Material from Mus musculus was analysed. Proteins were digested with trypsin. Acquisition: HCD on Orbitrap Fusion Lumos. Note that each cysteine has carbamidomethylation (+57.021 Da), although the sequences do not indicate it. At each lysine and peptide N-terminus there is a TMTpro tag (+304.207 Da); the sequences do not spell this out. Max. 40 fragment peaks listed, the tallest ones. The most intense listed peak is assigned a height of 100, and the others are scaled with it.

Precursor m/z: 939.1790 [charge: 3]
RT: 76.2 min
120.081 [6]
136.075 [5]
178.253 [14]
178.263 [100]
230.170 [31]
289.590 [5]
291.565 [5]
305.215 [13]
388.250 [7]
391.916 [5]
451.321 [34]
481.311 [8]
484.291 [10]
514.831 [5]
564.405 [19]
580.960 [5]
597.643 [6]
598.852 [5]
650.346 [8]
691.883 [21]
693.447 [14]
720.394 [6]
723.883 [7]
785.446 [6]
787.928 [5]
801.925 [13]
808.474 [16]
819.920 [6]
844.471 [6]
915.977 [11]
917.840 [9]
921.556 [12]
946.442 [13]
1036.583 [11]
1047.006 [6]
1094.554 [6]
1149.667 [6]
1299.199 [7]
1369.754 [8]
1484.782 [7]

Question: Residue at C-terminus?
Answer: It is lysine (K).

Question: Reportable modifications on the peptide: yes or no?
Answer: Yes, this peptide has oxidation on M1.

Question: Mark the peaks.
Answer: 451.321 y1 | 564.405 y2 | 693.447 y3 | 808.474 y4 | 921.556 y5 | 1036.583 y6 | 1149.667 y7 | 1369.754 y9 | 1484.782 y10 | 723.883 b7(2+) | 650.346 b3-64 | 917.840 precursor-64(3+) | 120.081 immonium F | 136.075 immonium Y | 305.215 tag ion

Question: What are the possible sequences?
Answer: M(+15.99)FDKNADGYIDLDELK, 0.90

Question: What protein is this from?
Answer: Troponin C, slow skeletal and cardiac muscles (Tnnc1, P19123), residues 103 to 118.